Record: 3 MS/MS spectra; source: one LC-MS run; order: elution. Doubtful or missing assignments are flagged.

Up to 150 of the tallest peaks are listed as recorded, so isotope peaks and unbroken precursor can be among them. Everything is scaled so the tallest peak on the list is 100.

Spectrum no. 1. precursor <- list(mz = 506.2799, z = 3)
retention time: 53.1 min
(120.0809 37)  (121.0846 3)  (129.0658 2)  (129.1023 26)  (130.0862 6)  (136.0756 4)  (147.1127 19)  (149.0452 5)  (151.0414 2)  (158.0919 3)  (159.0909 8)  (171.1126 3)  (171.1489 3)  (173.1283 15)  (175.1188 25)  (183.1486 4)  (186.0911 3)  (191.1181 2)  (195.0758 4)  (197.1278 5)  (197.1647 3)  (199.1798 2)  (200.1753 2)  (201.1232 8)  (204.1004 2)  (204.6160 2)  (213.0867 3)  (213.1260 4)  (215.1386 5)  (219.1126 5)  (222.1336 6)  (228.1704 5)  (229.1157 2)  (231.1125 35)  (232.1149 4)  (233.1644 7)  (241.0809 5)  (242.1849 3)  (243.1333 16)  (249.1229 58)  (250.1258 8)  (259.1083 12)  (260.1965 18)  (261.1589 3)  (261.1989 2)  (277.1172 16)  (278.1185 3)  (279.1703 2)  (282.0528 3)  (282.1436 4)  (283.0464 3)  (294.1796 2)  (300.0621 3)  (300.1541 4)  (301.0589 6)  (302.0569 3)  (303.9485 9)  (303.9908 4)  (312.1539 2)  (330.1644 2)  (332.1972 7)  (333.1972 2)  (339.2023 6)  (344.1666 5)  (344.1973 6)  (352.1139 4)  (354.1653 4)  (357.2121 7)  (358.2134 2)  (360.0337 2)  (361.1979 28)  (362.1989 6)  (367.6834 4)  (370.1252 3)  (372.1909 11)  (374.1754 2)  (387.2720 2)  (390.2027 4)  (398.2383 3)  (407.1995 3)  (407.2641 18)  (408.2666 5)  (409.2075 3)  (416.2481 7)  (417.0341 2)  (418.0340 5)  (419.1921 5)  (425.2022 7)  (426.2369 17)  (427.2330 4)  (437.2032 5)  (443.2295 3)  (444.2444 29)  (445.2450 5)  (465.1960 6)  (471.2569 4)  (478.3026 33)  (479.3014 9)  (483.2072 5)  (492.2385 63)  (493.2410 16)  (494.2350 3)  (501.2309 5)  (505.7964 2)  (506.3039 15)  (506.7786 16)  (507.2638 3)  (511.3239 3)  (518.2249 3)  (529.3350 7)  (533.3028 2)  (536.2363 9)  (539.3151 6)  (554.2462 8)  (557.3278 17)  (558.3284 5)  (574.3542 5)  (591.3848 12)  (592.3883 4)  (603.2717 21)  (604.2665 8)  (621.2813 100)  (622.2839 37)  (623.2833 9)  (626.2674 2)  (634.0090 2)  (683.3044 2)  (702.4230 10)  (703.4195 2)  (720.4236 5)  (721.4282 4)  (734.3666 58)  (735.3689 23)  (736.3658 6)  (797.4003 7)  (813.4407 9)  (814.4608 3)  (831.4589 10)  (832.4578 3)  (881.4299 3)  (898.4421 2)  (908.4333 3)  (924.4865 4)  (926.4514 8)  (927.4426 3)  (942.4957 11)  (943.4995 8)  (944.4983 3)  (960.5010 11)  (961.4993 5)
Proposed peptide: KVESLQ(-nh3)EEIAFLK
Confidence: 75%
Other contenders: none
Ions assigned:
120.0809 → imm F
478.3026 → y(4)
444.2444 → b(4)
129.1023 → y(1)-H2O
147.1127 → y(1)
260.1965 → y(2)
407.2641 → y(3)
557.3278 → b(5)
426.2369 → b(4)-H2O
591.3848 → y(5)
960.5010 → y(8)
942.4957 → y(8)-H2O
831.4589 → y(7)-H2O
702.4230 → y(6)-H2O
479.3014 → y(4)+i
943.4995 → y(8)-H2O+i
926.4514 → b(8)
529.3350 → a(5)
797.4003 → b(7)
357.2121 → b(3)
332.1972 → int(IAF)
416.2481 → a(4)
130.0862 → y(1)-NH3
539.3151 → b(5)-H2O
339.2023 → b(3)-H2O
483.2072 → int(LQ(-nh3)EE)
961.4993 → y(8)+i
720.4236 → y(6)
408.2666 → y(3)+i
558.3284 → b(5)+i
445.2450 → b(4)+i
574.3542 → y(5)-NH3
228.1704 → b(2)
354.1653 → int(LQ(-nh3)E)
352.1139 → int(Q(-nh3)EE-H2O)
390.2027 → b(7)-H2O²⁺
592.3883 → y(5)+i
721.4282 → y(6)+i
908.4333 → b(8)-H2O
832.4578 → y(7)-H2O+i
242.1849 → y(2)-H2O
121.0846 → imm F+i
944.4983 → y(8)-H2O+2i
370.1252 → int(Q(-nh3)EE)
333.1972 → int(IAF)+i
261.1989 → y(2)+i
200.1753 → a(2)
330.1644 → int(ESL)
312.1539 → int(SLQ(-nh3))
279.1703 → b(5)²⁺
358.2134 → b(3)+i

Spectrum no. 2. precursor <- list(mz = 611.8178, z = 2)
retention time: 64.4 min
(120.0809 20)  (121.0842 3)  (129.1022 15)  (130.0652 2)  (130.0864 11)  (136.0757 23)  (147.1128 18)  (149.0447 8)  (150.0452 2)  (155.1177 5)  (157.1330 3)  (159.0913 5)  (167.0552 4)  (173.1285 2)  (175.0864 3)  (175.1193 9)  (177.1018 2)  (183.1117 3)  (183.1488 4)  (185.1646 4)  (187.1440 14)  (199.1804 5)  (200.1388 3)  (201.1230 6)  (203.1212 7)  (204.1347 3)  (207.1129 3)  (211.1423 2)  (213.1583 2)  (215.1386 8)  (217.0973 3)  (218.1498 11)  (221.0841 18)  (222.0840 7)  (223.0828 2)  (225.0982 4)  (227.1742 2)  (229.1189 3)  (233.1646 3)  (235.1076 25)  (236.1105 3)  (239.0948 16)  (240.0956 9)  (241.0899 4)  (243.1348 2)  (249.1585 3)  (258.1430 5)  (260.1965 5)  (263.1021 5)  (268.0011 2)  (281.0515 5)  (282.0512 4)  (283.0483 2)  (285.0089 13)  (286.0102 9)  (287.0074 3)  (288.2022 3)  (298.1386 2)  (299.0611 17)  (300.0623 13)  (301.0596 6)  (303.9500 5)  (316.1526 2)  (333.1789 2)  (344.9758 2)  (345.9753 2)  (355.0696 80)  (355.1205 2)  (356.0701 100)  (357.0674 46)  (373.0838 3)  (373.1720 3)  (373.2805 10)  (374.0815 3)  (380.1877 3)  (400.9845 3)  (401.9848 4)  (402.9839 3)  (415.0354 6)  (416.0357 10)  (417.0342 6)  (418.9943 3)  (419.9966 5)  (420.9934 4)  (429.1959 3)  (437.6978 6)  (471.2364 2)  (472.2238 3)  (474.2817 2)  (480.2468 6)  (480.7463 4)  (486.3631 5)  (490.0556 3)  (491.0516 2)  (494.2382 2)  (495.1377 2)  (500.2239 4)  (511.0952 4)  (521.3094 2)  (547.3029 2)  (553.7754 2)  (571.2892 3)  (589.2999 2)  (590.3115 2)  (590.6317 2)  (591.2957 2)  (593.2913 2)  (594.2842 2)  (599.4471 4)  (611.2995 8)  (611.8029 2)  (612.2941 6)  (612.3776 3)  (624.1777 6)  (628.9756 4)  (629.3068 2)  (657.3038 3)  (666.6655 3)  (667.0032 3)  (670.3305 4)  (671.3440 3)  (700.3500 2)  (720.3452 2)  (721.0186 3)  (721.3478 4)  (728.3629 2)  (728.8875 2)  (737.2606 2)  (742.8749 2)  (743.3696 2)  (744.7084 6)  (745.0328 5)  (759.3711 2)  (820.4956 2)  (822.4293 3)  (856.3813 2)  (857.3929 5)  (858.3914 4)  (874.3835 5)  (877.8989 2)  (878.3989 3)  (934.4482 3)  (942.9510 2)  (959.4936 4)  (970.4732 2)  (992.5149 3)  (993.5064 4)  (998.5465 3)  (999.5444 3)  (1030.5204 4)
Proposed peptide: IC(triox)DDELILIK
Confidence: 30%
Other contenders: none
Ions assigned:
147.1128 → y(1)
129.1022 → y(1)-H2O
130.0864 → y(1)-NH3
373.2805 → y(3)
624.1777 → b(5)
260.1965 → y(2)
486.3631 → y(4)
599.4471 → y(5)
737.2606 → b(6)
495.1377 → b(4)

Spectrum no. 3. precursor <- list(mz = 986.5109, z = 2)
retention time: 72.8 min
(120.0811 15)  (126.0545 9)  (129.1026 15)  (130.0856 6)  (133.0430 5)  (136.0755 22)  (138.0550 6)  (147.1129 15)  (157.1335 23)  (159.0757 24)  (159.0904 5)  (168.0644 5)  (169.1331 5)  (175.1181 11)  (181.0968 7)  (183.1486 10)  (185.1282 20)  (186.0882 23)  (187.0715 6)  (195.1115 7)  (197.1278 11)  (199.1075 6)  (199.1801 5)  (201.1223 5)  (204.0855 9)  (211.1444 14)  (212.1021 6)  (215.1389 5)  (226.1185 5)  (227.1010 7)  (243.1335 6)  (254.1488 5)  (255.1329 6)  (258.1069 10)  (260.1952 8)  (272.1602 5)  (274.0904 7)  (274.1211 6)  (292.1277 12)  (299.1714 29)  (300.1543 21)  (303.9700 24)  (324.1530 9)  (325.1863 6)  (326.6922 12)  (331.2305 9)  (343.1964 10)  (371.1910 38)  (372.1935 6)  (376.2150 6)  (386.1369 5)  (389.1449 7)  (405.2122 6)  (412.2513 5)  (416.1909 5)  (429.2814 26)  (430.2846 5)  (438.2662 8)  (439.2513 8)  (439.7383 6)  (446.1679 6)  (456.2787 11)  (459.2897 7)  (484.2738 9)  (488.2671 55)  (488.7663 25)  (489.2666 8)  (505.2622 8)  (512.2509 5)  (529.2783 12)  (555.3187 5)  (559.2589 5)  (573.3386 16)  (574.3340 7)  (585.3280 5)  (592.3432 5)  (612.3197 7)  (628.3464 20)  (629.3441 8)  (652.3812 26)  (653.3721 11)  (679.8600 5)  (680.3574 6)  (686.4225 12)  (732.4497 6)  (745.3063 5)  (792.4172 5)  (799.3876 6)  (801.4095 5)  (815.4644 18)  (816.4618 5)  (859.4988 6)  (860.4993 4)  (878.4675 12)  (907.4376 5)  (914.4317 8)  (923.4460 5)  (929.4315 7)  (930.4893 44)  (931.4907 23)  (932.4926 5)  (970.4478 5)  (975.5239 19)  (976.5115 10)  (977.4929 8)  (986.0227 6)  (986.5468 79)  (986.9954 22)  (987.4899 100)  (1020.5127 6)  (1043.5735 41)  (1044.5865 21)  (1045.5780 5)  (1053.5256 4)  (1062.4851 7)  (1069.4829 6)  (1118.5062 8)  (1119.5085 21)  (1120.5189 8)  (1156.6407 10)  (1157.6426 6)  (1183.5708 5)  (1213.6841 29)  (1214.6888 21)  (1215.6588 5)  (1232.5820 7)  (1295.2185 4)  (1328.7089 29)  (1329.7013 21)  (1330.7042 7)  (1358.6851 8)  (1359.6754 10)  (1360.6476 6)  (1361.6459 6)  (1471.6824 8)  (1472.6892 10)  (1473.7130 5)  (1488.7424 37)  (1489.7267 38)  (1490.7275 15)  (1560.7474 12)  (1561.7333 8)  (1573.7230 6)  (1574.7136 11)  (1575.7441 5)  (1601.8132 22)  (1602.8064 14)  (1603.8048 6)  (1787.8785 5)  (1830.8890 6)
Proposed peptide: ALN(deam)ALC(cam)DGLIDELNQALK
Confidence: 95%
Other contenders: none
Mods: deamidation on N3 and carbamidomethylation on C6; Precursor mass error: +4.5 ppm; Backbone bonds with an ion: 16 of 17; Order taken from the database: A1-L2
Ions assigned:
930.4893 → y(8)
1043.5735 → y(9)
371.1910 → b(4)
1488.7424 → y(13)
1328.7089 → y(12)
1213.6841 → y(11)
157.1335 → a(2)
931.4907 → y(8)+i
1601.8132 → y(14)
1329.7013 → y(12)+i
1214.6888 → y(11)+i
300.1543 → b(3)
185.1282 → b(2)
815.4644 → y(7)
573.3386 → y(5)
129.1026 → y(1)-H2O
147.1129 → y(1)
1602.8064 → y(14)+i
686.4225 → y(6)
456.2787 → a(5)
1156.6407 → y(10)
343.1964 → a(4)
1472.6892 → y(13)-NH3+i
331.2305 → y(3)
484.2738 → b(5)
977.4929 → precursor-H2O²⁺
260.1952 → y(2)
1471.6824 → y(13)-NH3
459.2897 → y(4)
1330.7042 → y(12)+2i
929.4315 → b(9)
446.1679 → int(LC(cam)DG)
130.0856 → y(1)-NH3
372.1935 → b(4)+i
1157.6426 → y(10)+i
1603.8048 → y(14)+2i
792.4172 → y(14)-H2O²⁺
133.0430 → imm C(cam)
816.4618 → y(7)+i
932.4926 → y(8)+2i
1787.8785 → y(16)
801.4095 → y(14)²⁺
272.1602 → a(3)

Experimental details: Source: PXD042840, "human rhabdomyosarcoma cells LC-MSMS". Species sampled: Homo sapiens. Cells lysed in 8 M urea, reduced, alkylated with iodoacetamide, trypsin digested, C18 desalted; nanoLC on C18 column, Q Exactive HF-X, positive DDA top 40 HCD, m/z 350-1500, label-free. Sample conditions: strain: RD cell line; EV-A71 strain H; material: cells; medium: DMEM with 2% FBS; treatment: EV-A71 infection + Pien Tze Huang; dose: 20 µg/mL Pien Tze Huang; MOI 0.01; time: 24 h. Protein digestion was performed with trypsin. Peptides were fragmented with HCD.